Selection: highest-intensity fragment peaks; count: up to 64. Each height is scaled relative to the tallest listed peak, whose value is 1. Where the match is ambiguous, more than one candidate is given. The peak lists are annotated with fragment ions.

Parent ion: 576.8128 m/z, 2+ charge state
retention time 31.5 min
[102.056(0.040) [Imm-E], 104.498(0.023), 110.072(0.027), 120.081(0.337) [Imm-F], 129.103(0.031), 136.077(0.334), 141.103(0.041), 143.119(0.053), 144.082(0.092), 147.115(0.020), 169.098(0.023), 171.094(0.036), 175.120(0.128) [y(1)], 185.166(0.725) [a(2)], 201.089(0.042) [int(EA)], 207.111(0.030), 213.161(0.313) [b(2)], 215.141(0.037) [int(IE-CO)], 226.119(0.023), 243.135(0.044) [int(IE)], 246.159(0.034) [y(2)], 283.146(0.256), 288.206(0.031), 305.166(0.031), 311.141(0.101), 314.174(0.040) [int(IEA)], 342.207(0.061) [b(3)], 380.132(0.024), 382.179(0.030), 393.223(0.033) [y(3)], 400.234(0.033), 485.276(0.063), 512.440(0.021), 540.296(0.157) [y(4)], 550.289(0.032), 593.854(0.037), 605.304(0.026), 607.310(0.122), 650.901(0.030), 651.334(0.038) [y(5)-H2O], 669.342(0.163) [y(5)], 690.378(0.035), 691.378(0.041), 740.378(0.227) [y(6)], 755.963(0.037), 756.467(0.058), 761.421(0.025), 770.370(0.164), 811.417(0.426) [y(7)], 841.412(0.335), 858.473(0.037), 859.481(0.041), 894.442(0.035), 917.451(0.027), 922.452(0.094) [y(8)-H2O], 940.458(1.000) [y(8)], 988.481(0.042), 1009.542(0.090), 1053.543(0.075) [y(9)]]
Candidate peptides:
* VIEAAEFFAR (almost certain, 99%)
Modified residues: none
Error: +11.7 ppm
Explained intensity: 61%
Bond coverage: 9 of 9
From protein: ADP-ribosylglycohydrolase family protein (C3Y92_11310, A0A4P6HM37)
Residues: 162-171
Likely interfering peptide: YFAYGPMFR/2 at m/z 576.27, with b(2) 311.14, b(3) 382.18, y(5) 607.31, y(6) 770.37, y(7) 841.41, y(8) 988.48

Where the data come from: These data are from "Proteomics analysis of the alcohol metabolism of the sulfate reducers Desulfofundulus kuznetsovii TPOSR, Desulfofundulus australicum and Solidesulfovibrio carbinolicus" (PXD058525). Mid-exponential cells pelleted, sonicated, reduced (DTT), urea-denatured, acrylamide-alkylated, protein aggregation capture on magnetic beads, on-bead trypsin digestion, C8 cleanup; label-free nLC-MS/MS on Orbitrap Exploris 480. Sample details: material: cells; genotype: wild type; treatment: electron donor: ethanol; dose: 20 mM; medium: sulfate basal medium with cobalt and vitamin B12; time: mid-exponential phase. Digestion of the proteins employed trypsin. Spectra were recorded on Orbitrap Exploris 480 using HCD fragmentation.